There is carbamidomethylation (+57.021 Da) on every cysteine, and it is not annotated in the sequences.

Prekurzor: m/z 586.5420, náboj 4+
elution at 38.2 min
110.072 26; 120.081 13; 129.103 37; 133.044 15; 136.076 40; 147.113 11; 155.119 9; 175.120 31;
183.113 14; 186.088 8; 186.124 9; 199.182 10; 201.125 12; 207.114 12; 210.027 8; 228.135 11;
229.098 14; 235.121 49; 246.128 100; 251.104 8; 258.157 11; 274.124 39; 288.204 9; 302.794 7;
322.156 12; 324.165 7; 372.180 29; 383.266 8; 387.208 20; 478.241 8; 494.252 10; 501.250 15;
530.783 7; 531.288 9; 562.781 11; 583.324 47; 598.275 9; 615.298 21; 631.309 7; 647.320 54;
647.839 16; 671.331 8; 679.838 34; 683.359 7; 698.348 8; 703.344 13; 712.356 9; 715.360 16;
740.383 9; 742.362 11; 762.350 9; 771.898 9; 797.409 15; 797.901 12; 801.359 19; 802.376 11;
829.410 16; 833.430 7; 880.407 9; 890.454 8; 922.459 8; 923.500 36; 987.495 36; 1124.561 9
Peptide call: CLLNNADLAPHHPKDPVEM(ox)R
ID confidence: 0.99
Modified residues: oxidation on M19
Formula: C99H159N31O31S2
Calculated mass: 2342.1260 Da
Error: +5.5 ppm
Share of listed intensity explained: 73%
Bond coverage: 16 of 19
Interpreted peaks: 175.12 y1, 322.16 y2, 647.32 y5, 324.17 y5²⁺, 762.35 y6, 890.45 y7, 987.50 y8, 494.25 y8²⁺, 1124.56 y9, 562.78 y9²⁺, 631.31 y10²⁺, 679.84 y11²⁺, 715.36 y12²⁺, 771.90 y13²⁺, 829.41 y14²⁺, 274.12 b2, 387.21 b3, 501.25 b4, 615.30 b5, 801.36 b7, 258.16 y2-CH4SO, 583.32 y5-CH4SO, 698.35 y6-CH4SO, 923.50 y8-CH4SO, 530.78 y9-CH4SO²⁺, 647.84 y11-CH4SO²⁺, 671.33 y11-NH3²⁺, 683.36 y12-CH4SO²⁺, 797.41 y14-CH4SO²⁺, 598.28 b5-NH3, 133.04 a1, 246.13 a2, 186.09 int. NA, 228.14 int. LN, 235.12 int. PH, 372.18 int. PHH, 478.24 int. HPKD, 712.36 int. PHHPKD, 110.07 Imm-H, 531.29 y9-CH4SO²⁺ isotope

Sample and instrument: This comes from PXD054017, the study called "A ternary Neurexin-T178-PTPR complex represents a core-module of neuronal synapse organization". The study's record names Mus musculus and Rattus norvegicus. For digestion, trypsin was used. Fragmentation was carried out by HCD.